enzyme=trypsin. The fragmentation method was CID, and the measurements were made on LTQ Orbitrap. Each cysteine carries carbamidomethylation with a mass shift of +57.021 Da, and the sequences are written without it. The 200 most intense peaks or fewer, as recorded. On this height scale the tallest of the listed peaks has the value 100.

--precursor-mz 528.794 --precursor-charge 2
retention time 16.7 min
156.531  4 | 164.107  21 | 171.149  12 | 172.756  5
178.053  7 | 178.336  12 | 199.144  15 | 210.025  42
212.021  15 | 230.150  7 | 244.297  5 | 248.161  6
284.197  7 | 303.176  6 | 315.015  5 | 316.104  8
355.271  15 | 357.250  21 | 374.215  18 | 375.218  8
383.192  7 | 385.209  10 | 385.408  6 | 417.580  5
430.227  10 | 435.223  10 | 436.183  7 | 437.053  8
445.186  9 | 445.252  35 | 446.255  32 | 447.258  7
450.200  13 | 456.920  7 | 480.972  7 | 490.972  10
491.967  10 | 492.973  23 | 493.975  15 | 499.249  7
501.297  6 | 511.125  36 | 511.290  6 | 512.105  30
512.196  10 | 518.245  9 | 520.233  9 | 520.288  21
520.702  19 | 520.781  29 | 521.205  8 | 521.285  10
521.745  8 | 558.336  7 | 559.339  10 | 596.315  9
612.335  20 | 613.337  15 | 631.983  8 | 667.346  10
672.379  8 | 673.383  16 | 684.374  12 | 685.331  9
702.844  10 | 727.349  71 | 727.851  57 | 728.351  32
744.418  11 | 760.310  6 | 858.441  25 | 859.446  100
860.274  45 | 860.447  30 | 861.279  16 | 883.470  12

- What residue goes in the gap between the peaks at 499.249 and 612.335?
  The observed gap, 113.086, agrees with the residue mass of leucine or isoleucine (L/I), 113.084.

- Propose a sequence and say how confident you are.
  VVDANIAAQR
Probability correct: 0.99

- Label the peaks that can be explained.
  171.149 a2 | 199.144 b2 | 303.176 y2 | 374.215 y3 | 375.218 y3 isotope | 385.209 b4 | 445.252 y4 | 499.249 b5 | 558.336 y5 | 612.335 b6 | 613.337 b6 isotope | 672.379 y6 | 858.441 y8